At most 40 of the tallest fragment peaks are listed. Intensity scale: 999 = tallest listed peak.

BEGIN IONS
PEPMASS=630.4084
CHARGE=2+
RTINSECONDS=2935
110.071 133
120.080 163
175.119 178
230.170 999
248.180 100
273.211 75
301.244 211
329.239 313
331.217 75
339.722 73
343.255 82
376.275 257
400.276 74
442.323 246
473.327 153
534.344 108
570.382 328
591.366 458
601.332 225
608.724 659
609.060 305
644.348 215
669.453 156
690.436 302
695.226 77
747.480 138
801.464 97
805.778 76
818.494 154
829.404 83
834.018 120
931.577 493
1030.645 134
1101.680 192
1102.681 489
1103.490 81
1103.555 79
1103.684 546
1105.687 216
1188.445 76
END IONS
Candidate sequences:
1) [TMT6plex]-VLQVGSAK[TMT6plex] - 0.99
Elemental formula: C51[13C]8H104N12[15N]2O15 | Monoisotopic mass: 1258.8015 Da | Precursor mass error: +0.6 ppm | Share of listed intensity explained: 46% | Cleavages seen: 6 of 7 | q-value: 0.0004 | Organism: Felis catus | Neutral mass: 1258.802 Da | Order taken from the database: S6-A7
Peak annotations: 230.17 is tag ion, 301.24 is a1, 329.24 is b1, 376.28 is y1, 442.32 is b2, 534.34 is y3, 570.38 is b3, 591.37 is y4, 669.45 is b4, 690.44 is y5, 801.46 is y6-NH3, 818.49 is y6, 931.58 is y7

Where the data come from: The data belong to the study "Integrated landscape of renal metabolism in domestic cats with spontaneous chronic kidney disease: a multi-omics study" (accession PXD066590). Source species: Felis catus. Recorded for this sample: material: kidney medulla. Enzymatic digestion was performed using trypsin. MS/MS acquired on Orbitrap Fusion Lumos.